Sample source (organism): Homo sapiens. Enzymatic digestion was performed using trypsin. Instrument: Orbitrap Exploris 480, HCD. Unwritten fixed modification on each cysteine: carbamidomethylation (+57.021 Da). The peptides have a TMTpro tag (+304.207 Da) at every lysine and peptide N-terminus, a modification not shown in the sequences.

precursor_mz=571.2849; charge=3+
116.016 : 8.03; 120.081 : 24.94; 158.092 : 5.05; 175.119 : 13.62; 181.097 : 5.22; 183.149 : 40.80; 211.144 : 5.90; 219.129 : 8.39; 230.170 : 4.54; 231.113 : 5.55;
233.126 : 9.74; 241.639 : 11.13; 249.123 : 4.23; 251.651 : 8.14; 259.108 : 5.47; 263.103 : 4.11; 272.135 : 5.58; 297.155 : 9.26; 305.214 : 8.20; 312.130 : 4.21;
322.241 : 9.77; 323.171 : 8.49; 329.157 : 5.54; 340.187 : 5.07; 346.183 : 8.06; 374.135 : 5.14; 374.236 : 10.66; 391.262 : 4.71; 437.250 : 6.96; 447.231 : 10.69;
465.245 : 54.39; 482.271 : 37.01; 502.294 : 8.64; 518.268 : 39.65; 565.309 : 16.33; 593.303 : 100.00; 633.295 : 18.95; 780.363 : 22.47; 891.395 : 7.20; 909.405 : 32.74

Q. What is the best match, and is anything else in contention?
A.
#1 CQPIEFDATGNR: 99%

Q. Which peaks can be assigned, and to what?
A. 175.119 = y_1; 346.183 = y_3; 447.231 = y_4; 518.268 = y_5; 633.295 = y_6; 780.363 = y_7; 909.405 = y_8; 465.245 = b_1; 593.303 = b_2; 158.092 = y_1-NH3; 272.135 = y_2-NH3; 329.157 = y_3-NH3; 891.395 = y_8-H2O; 437.250 = a_1; 565.309 = a_2; 183.149 = int PI-CO; 211.144 = int PI; 263.103 = int FD; 340.187 = int PIE; 120.081 = imm(F); 305.214 = cleaved tag

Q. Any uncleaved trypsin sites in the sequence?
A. Zero missed sites.